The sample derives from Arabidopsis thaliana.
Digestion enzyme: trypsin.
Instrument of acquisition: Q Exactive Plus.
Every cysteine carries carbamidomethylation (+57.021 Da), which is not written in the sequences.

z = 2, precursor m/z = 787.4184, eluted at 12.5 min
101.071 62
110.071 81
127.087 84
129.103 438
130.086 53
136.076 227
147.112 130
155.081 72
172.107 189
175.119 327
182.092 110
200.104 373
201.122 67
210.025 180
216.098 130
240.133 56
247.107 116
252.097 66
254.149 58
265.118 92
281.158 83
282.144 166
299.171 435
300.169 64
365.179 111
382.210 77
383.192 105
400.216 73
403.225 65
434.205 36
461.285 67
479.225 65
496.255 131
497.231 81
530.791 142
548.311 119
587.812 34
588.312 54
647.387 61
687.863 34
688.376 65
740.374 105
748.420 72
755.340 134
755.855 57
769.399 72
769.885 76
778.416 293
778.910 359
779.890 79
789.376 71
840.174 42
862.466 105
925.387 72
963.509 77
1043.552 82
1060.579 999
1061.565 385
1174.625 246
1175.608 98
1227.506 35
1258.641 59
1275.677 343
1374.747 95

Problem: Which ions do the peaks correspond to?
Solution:
mz,ion
101.071,a1+
172.107,a2+
175.119,y1+
182.092,b2-H2O+
200.104,b2+
201.122,int(VT)
216.098,int(TN)
281.158,b3-H2O+
282.144,b3-NH3+
299.171,b3+
382.210,b4-H2O+
383.192,b4-NH3+
400.216,b4+
461.285,y4+
496.255,b5-H2O+
497.231,b5-NH3+
530.791,y10++
548.311,y5+
587.812,y11++
647.387,y6+
687.863,y13++
748.420,y7+
778.416,prec-H2O++
778.910,prec-NH3++
862.466,y8+
963.509,y9+
1043.552,y10-NH3+
1060.579,y10+
1174.625,y11+
1258.641,y12-NH3+
1275.677,y12+
1374.747,y13+

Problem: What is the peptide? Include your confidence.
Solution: QAVTNPTNTVSGTKR
Conf.: near certain

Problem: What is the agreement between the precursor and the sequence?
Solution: Compared with the calculated m/z (787.4183), the error amounts to +0.2 ppm.

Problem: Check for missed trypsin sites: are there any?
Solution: 1; cleavage was missed after K14.